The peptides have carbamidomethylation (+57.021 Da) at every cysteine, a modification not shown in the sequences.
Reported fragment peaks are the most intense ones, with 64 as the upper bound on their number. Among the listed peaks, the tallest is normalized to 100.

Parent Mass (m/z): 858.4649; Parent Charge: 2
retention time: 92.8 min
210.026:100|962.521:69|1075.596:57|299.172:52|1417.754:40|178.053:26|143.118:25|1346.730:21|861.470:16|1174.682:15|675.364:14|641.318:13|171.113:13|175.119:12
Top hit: GIQAGDVITSVNSVEVK, 0.99
Chemical formula: C73H126N20O27 | Precursor error: +3.0 ppm | Explained intensity: 71% | Cleavages seen: 8 of 16 | Observed mass: 1714.915 Da | Residues the ladder does not order: G1-I2, G5-D6, S10-V11, N12-K17
Fragment annotation: 143.118 (a2), 171.113 (b2), 299.172 (b3), 641.318 (b7), 675.364 (y6), 861.470 (y8), 962.521 (y9), 1075.596 (y10), 1174.682 (y11), 1346.730 (y13), 1417.754 (y14)

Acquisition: The sample was digested using trypsin. The mass spectrometer was Q Exactive.